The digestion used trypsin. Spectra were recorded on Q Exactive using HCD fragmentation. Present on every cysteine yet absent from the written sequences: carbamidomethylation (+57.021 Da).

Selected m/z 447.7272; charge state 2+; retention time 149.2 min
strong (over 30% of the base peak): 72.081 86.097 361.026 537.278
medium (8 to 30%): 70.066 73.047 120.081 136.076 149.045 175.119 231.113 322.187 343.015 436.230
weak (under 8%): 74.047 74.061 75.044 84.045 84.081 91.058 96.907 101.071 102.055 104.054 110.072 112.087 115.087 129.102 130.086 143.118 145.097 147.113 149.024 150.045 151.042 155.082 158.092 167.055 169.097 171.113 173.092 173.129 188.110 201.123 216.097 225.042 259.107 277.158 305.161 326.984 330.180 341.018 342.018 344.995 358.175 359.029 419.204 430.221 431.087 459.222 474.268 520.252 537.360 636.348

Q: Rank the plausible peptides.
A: [-17.0265]-QFVTNFR (high)

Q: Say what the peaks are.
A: [(175.119, "y1"), (322.187, "y2"), (436.230, "y3"), (537.278, "y4"), (636.348, "y5"), (259.107, "b2"), (358.175, "b3"), (459.222, "b4"), (158.092, "y1-17"), (305.161, "y2-17"), (419.204, "y3-17"), (520.252, "y4-17"), (84.045, "a1"), (231.113, "a2"), (330.180, "a3"), (173.129, "int. VT-28"), (201.123, "int. VT"), (216.097, "int. TN"), (72.081, "immonium V"), (74.061, "immonium T"), (101.071, "immonium Q"), (112.087, "immonium R-17"), (120.081, "immonium F")]

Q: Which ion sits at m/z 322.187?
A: The ion y2 gives the peak at m/z 322.187; it corresponds to the last 2 residues (FR), charge 1+.

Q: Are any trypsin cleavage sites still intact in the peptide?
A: Zero missed sites.

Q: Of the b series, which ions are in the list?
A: b2, b3 and b4.